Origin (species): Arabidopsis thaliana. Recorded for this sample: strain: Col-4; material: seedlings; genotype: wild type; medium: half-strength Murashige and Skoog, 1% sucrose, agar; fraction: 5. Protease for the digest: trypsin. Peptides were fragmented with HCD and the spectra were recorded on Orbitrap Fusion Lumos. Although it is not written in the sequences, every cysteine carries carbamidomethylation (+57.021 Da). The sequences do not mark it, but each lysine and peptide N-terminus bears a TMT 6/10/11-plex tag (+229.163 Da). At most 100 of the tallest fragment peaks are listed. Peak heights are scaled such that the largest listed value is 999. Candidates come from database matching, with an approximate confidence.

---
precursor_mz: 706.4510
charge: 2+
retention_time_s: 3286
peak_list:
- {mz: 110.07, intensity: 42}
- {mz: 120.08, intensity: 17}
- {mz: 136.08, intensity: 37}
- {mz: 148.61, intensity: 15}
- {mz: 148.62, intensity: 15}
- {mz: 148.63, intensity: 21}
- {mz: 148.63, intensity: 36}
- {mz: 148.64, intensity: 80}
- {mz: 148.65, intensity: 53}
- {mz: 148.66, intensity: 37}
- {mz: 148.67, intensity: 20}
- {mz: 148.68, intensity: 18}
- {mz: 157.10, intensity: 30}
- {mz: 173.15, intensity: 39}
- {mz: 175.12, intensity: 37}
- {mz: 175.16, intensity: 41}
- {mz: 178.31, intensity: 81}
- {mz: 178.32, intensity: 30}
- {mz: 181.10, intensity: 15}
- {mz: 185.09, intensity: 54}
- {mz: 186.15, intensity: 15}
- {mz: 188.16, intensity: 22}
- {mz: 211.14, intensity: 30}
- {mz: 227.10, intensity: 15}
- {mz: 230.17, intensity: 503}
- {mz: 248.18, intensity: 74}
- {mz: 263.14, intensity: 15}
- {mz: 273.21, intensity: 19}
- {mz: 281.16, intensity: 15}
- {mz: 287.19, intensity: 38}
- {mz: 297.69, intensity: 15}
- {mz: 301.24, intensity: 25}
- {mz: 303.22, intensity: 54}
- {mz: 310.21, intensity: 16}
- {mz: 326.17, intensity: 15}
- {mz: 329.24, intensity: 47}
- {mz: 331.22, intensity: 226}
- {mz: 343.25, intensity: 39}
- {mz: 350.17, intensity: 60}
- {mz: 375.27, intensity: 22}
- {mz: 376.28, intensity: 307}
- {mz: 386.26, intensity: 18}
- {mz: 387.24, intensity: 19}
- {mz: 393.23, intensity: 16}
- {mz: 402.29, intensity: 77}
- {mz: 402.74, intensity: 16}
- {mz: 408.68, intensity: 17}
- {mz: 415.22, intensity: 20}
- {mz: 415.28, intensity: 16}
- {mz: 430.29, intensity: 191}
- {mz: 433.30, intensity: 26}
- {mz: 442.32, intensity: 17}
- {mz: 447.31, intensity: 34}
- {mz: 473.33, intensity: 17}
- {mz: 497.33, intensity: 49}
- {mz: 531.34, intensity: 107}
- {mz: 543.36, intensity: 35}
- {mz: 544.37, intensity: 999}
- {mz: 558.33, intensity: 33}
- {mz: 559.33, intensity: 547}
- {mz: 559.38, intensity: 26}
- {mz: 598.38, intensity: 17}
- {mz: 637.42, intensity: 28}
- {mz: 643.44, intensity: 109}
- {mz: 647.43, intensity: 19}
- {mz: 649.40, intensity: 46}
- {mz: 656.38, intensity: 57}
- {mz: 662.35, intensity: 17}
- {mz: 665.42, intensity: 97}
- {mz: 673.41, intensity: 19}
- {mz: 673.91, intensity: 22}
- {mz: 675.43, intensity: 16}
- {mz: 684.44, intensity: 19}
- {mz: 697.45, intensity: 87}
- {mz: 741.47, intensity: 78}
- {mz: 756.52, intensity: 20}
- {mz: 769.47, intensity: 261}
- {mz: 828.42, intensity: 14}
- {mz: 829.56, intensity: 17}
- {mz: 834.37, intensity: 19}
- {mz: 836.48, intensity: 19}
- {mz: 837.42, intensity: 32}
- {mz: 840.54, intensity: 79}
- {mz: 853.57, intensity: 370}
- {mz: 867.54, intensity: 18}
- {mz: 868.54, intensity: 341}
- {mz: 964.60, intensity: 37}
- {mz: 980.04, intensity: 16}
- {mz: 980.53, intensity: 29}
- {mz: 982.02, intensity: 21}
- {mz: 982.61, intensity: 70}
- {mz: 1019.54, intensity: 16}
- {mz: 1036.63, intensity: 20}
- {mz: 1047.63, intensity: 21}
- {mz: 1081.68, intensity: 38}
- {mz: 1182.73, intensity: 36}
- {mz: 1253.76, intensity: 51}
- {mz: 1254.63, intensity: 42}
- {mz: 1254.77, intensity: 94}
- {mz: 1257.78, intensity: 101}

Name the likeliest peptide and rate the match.
TVEPLVPAK
Assignment confidence: firm
Next best: n/a

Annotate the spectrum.
* 211.14 = internal-PL
* 227.10 = internal-EP
* 230.17 = whole tag
* 303.22 = a1
* 310.21 = internal-PLV
* 326.17 = internal-VEP
* 331.22 = b1
* 376.28 = y1
* 402.29 = a2
* 430.29 = b2
* 447.31 = y2
* 531.34 = a3
* 544.37 = y3
* 559.33 = b3
* 643.44 = y4
* 656.38 = b4
* 697.45 = prec-H2O 2+
* 741.47 = a5
* 756.52 = y5
* 769.47 = b5
* 840.54 = a6
* 853.57 = y6
* 868.54 = b6
* 964.60 = y7-H2O
* 982.61 = y7
* 1036.63 = b8
* 1081.68 = y8